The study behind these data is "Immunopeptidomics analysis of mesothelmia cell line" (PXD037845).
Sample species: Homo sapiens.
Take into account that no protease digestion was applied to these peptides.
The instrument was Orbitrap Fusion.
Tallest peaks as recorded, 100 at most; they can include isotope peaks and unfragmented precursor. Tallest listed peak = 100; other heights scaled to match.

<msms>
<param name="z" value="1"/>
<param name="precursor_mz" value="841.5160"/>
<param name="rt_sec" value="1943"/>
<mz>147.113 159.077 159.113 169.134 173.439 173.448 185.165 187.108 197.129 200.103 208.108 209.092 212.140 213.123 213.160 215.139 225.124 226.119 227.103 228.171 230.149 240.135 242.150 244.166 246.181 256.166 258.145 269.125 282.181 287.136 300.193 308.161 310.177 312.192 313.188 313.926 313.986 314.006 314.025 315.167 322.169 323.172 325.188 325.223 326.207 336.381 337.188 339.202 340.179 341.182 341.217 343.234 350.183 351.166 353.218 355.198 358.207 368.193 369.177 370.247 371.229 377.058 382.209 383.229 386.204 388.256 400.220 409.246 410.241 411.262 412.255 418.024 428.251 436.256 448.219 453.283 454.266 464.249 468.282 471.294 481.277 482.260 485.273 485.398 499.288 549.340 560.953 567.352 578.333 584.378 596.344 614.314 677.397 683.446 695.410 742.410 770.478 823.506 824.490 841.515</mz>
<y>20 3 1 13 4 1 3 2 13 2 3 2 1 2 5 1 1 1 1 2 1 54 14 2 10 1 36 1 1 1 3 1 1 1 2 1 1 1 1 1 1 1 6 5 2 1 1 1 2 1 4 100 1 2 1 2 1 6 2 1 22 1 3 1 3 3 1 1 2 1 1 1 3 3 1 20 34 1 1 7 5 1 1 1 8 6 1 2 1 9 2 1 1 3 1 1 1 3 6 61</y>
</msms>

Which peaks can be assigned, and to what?
147.113 [y1] | 159.077 [b2] | 159.113 [internal SV-CO] | 169.134 [internal PV-CO] | 185.165 [internal VL-CO] | 187.108 [internal SV] | 197.129 [internal PV] | 213.160 [internal VL] | 226.119 [internal QP] | 228.171 [y2-H2O] | 230.149 [a3] | 242.150 [internal LQ] | 246.181 [y2] | 258.145 [b3] | 282.181 [internal SVL-H2O] | 300.193 [internal SVL] | 325.188 [internal QPV] | 325.223 [y3-H2O] | 339.202 [internal LQP] | 341.217 [internal VLQ] | 343.234 [y3] | 353.218 [b4-H2O] | 371.229 [b4] | 428.251 [internal SVLQ] | 453.283 [y4-H2O] | 454.266 [y4-NH3] | 471.294 [y4] | 481.277 [b5-H2O] | 482.260 [b5-NH3] | 499.288 [b5] | 567.352 [y5-NH3] | 578.333 [b6-H2O] | 584.378 [y5] | 596.344 [b6] | 677.397 [b7-H2O] | 683.446 [y6] | 695.410 [b7] | 770.478 [y7] | 823.506 [precursor-H2O] | 824.490 [precursor-NH3] | 841.515 [precursor]

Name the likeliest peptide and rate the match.
ASVLQPVK
Estimated probability: 99%

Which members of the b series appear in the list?
b2, b3, b4, b5, b6 and b7.

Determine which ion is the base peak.
Peak at m/z 343.234, assigned y3: the last 3 residues (PVK), charge 1+.

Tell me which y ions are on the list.
y1, y2, y3, y4, y5, y6 and y7.

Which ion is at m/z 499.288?
m/z 499.288 is identified as b5, representing the first 5 residues (ASVLQ), charge 1+.